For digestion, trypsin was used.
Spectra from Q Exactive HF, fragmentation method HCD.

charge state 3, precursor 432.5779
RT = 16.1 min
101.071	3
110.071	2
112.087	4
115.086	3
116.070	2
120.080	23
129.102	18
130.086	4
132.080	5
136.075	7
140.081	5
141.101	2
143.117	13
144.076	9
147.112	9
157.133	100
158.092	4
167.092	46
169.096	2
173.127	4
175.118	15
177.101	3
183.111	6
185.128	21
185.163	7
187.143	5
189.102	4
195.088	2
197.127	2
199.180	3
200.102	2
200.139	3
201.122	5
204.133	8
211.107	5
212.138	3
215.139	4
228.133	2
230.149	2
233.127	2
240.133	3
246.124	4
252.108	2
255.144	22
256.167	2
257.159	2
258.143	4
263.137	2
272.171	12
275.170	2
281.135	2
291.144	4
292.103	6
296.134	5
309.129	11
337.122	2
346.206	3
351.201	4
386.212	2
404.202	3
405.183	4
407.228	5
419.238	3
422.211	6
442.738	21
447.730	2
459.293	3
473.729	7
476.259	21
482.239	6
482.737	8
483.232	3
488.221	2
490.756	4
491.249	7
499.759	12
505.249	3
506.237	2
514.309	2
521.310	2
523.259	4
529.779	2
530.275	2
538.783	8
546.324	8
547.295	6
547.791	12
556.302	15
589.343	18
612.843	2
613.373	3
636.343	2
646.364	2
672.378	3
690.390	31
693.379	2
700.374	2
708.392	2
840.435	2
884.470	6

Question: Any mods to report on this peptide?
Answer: Yes, the peptide carries carbamidomethylation on H5.

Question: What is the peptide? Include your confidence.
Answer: AILNH(+57.02)TLGFPR - 90%

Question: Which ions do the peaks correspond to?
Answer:
110.07: Imm-H
112.09: Imm-R-NH3
120.08: Imm-F
157.13: a2
158.09: y1-NH3
175.12: y1
185.13: b2
187.14: int TL-CO
197.13: int TL-H2O
200.14: int LN-CO
215.14: int TL
228.13: int LN
255.14: y2-NH3
272.17: y2
281.14: int NH(+57.02)-CO
296.13: int H(+57.02)T
309.13: int NH(+57.02)
419.24: y3
422.21: int LNH(+57.02)
442.74: y7++
476.26: y4
490.76: y8-H2O++
491.25: y8-NH3++
499.76: y8++
523.26: int LNH(+57.02)T
547.30: y9-H2O++
547.79: y9-NH3++
556.30: y9++
589.34: y5
612.84: y10++
672.38: y6-H2O
690.39: y6
884.47: y7

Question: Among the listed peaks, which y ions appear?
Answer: y1, y2, y3, y4, y5, y6, y7, y8, y9 and y10.

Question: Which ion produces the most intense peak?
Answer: The peak at m/z 157.133 is a2: the first 2 residues (AI), charge 1+, minus CO.